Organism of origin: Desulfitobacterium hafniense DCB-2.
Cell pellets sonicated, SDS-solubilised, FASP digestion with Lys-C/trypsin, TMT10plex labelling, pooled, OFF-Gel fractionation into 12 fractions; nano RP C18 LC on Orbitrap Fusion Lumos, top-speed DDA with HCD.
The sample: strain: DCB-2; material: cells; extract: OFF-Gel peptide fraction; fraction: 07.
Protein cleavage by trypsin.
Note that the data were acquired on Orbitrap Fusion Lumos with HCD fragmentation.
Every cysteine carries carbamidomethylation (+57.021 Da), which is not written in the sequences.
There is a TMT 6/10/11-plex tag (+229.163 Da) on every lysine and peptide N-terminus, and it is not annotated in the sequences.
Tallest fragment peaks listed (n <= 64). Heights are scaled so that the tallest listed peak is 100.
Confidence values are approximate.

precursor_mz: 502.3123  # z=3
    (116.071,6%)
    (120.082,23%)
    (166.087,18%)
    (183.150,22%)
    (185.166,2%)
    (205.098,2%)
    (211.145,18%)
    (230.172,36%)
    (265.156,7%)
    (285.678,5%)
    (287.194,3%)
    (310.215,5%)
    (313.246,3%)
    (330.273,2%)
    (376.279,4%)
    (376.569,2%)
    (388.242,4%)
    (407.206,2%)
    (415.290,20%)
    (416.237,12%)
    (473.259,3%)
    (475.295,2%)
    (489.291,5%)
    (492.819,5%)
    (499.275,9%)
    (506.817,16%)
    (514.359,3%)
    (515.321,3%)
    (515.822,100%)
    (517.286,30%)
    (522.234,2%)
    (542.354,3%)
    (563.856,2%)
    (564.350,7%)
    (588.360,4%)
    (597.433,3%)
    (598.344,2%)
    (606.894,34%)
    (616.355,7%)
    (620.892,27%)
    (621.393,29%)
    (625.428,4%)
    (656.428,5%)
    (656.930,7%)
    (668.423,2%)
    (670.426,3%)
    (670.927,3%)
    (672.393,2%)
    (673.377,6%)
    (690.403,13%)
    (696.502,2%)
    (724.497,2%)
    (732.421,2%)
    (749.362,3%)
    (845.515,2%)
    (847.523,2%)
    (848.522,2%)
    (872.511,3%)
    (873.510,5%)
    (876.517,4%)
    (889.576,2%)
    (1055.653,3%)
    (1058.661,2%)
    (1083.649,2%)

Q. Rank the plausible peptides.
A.
#1 GETVGKPLVF 99%

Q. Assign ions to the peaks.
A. 515.822 b6²⁺, 230.172 tag ion, 517.286 b3, 621.393 b8²⁺+i, 620.892 b8²⁺, 120.082 imm F, 183.150 internal PL-CO, 415.290 internal GK, 166.087 y1, 211.145 internal PL, 506.817 b6-H2O²⁺, 416.237 b2, 499.275 b3-H2O, 564.350 b7²⁺, 265.156 y2, 616.355 b4, 673.377 b5, 489.291 a3, 310.215 internal PLV, 625.428 internal GKPL, 588.360 a4, 388.242 a2, 670.927 b9²⁺+i, 287.194 b1, 670.426 b9²⁺, 514.359 internal VGK, 475.295 y4, 889.576 y6, 598.344 b4-H2O

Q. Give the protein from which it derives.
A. Bifunctional protein FolD 2 (folD2, Q24UZ7), residues 166 to 175.